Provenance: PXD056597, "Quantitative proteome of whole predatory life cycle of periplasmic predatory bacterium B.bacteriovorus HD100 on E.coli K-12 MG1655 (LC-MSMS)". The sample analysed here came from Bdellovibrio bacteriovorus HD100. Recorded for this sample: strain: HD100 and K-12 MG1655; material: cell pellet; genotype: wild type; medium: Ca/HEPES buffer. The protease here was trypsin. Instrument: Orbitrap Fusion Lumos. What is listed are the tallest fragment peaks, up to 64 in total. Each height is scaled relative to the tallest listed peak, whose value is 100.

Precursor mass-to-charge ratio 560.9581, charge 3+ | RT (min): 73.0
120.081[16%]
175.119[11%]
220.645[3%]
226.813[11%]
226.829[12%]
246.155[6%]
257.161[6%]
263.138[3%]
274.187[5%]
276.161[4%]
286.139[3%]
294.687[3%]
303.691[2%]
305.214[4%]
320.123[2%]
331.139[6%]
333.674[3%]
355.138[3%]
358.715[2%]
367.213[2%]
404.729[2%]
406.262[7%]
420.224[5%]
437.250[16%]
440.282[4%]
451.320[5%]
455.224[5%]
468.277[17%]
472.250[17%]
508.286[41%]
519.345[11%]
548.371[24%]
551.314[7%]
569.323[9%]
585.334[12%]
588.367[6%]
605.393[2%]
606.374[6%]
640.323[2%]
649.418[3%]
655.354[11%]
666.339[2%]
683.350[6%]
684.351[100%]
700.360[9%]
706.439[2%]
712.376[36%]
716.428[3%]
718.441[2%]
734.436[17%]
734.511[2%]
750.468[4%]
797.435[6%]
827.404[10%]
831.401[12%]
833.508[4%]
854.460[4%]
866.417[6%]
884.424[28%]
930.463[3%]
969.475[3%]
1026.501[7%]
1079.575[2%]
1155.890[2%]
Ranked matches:
* [+304.2071]-YTDLGDGFAYVR: 99%
Molecular formula: C71[13C]7H114N16[15N]2O23
Precursor mass error: +2.7 ppm
Backbone bonds with an ion: 11 of 11
Protein match: Carboxyl-terminal protease (ctpA, Q6MRC0)
Protein's organism: Bdellovibrio bacteriovorus
Neutral mass: 1679.852 Da
Interpreted peaks: imm(F) at 120.081; y1 at 175.119; y2-NH3 at 257.161; YV internal at 263.138; y2 at 274.187; DLG internal at 286.139; intact tag at 305.214; DGF internal at 320.123; y3-NH3 at 420.224; y3 at 437.250; a1 at 440.282; b1 at 468.277; y4 at 508.286; b2-H2O at 551.314; b2 at 569.323; y5 at 655.354; b3-H2O at 666.339; b3 at 684.351; y6 at 712.376; b4 at 797.435; y7 at 827.404; b5 at 854.460; y8-H2O at 866.417; y8 at 884.424; b6 at 969.475; b7 at 1026.501